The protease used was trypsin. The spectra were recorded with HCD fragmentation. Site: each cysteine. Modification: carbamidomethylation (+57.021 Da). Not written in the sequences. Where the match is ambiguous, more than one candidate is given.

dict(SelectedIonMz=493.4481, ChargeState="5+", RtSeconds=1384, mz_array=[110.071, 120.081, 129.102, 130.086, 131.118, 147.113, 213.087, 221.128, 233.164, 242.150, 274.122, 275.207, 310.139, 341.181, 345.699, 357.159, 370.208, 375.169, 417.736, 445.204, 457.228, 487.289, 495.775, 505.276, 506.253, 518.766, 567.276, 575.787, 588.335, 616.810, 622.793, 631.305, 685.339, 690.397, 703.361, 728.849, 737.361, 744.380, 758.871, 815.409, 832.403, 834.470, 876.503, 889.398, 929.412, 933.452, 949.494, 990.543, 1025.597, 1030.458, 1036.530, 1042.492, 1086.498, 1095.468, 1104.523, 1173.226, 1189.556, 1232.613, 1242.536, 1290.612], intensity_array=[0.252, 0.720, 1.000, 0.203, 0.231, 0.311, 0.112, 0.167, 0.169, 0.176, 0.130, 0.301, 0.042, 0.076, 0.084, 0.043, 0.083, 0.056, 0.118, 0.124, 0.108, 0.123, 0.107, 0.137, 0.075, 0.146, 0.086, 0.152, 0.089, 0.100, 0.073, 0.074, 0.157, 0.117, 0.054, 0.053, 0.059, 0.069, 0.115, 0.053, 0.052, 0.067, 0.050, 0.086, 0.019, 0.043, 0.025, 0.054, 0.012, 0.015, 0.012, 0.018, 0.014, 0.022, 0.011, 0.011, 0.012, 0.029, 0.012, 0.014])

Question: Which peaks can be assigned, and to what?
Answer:
110.071 → Imm-H
120.081 → Imm-F
129.102 → y1-H2O
130.086 → y1-NH3
147.113 → y1
213.087 → internal PD
242.150 → b2
275.207 → y2
341.181 → internal PDK
370.208 → b3
457.228 → y12^3+
487.289 → y4
506.253 → y13^3+
588.335 → y5
616.810 → y11^2+
685.339 → y12^2+
703.361 → y6
758.871 → y13^2+
815.409 → y14^2+
832.403 → y7
933.452 → y8
1086.498 → b19-NH3^2+
1232.613 → y11

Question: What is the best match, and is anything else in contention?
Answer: LQQESTFLFHGNKTEDTPDKK (near certain)

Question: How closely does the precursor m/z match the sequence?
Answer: The theoretical value, m/z 493.4488, yields a relative error of -1.5 ppm.

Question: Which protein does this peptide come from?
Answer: Nuclear pore complex protein Nup50 (NUP50, Q9UKX7), residues 230 to 250.